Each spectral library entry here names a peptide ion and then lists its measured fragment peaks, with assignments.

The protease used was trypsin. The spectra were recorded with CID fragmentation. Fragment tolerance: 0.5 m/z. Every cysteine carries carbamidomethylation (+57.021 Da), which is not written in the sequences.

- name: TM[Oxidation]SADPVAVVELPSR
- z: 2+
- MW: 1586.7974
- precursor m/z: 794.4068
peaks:
272.0		20
359.1		51 = y3
472.0		24 = y4
473.2		21
522.0		31 = b5
523.0		21
565.5		19
594.9		14
601.2		58 = y5
602.1		19 = y5 isotope
613.1		35
642.9		14
670.1		55 = y13^2
674.2		19
690.1		20
693.2		15
694.2		15
700.1		100 = y6
701.3		61
702.1		14
718.0		35 = b7
749.4		25
751.1		18
758.4		15
759.3		16
762.4		23
763.5		16
766.0		18
769.2		26
771.3		27
772.2		24
774.4		17
776.4		15
777.2		40
778.0		39
778.8		35
780.2		19
783.9		23
785.6		23
786.7		28
799.4		15 = y7
831.3		41
850.5		14
870.2		38 = y8
871.2		19 = y8 isotope
872.2		19
882.1		15
888.2		46 = b9
889.1		30 = b9 isotope
903.1		25
905.0		22
921.2		21
922.2		14
987.1		19 = b10
988.2		16
1066.3		73 = y10
1067.3		64
1068.3		23
1182.3		14
1229.2		16 = b12
1230.3		20
1231.2		21
1340.3		17
1341.4		14
Estimated confidence: 99%

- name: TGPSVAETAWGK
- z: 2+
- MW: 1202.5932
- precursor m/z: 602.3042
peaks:
204.1		4 = y2
325.1		3 = b4-H2O
388.0		3
388.9		7
390.1		9 = y3
406.0		5
424.1		24 = b5-H2O
425.1		8 = b5-H2O isotope
431.1		4
442.0		11 = b5
447.8		90
448.8		6
460.9		6 = y4
473.6		4
488.0		4
495.1		5 = b6-H2O
497.1		5
508.2		4
513.1		4 = b6
514.1		4
523.3		100 = y10^2
524.3		14
530.2		4
532.9		5
545.0		4
552.0		13 = y11^2
562.2		10 = y5
570.2		4
571.1		4
576.2		4
579.2		6
581.1		4
583.5		6
584.5		14
585.2		5
586.1		4
588.3		4
589.3		5
590.1		5
593.0		35 = parent-H2O^2
593.9		12
594.8		7
596.0		7
623.9		5
691.1		10 = y6
692.1		5 = y6 isotope
715.1		4
726.1		5
727.1		4
762.1		48 = y7
763.1		23 = y7 isotope
764.2		6
776.2		7
796.1		4 = b9-H2O
797.1		7
798.1		5
861.2		4 = y8
862.0		5
863.3		3
894.2		10
895.1		5
960.2		4
1000.1		4 = b10
1006.1		6
Estimated confidence: 99%

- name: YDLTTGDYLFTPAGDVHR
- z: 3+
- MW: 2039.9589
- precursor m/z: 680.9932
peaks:
213.1		14
233.0		7
251.0		6 = a2
279.0		16 = b2
281.1		6
310.1		16
326.1		28
376.3		27 = y7^2
392.0		8
411.2		11 = y3
426.7		9
439.1		18
475.0		8
493.0		11 = b4
554.2		15
575.6		64
576.2		42 = b5-H2O
577.1		8 = b5-H2O isotope
582.4		8
583.2		7
588.4		16 = y16^3
594.1		7
622.8		5
632.4		8
636.4		7 = y6-H2O
638.4		11 = y11^2
646.2		6
649.1		14
650.0		6
654.4		7 = y6
659.9		10
662.9		15
663.9		9
669.1		67
670.6		5
671.8		6
672.8		5
695.9		8 = y12^2
714.2		5
715.4		6 = y13-H2O^2
724.3		55 = y13^2
725.2		24
751.1		29 = y7
752.1		14 = y7 isotope
766.1		7
774.9		100 = y14^2
775.8		26
809.1		28
810.1		10
825.5		87 = y15^2
826.4		27
852.2		6
881.9		99 = y16^2
882.8		40
924.1		80
925.1		25
939.4		13 = y17^2
940.2		7
1037.2		42
1038.2		15
1053.3		21
1054.2		7
1150.3		47
1151.2		21
Estimated confidence: 99%

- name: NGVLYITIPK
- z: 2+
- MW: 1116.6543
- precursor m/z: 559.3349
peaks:
212.0		6
243.0		7 = a3
244.1		31 = y2
245.2		5
254.0		6 = b3-NH3
271.0		71 = b3
272.0		9
349.0		6
357.1		22 = y3
358.0		7 = y3 isotope
384.1		21 = b4
385.0		5 = b4 isotope
428.1		6
458.2		10 = y4
459.5		7
515.0		6
519.4		6
529.9		8
531.3		5
532.4		13
535.9		5
537.5		8
539.5		5
540.3		5
541.3		11
542.3		10
543.9		11
544.8		9
546.1		9
547.2		15 = b5
548.2		13
549.4		13
550.3		44 = parent-H2O^2
551.2		16
552.3		9
553.2		10 = y5-H2O
571.2		16 = y5
572.1		7 = y5 isotope
577.0		8
602.1		10
643.4		4
660.1		7 = b6
664.8		7
689.1		8
718.0		8
718.6		10
731.2		9
733.2		5
734.2		35 = y6
735.3		21 = y6 isotope
736.2		10
744.2		5 = b7-NH3
745.2		5
761.2		15 = b7
762.2		7 = b7 isotope
768.2		6
769.2		5
847.2		100 = y7
848.3		54 = y7 isotope
849.3		22
856.2		12 = b8-H2O
857.2		8
874.3		13 = b8
875.2		7 = b8 isotope
Estimated confidence: 99%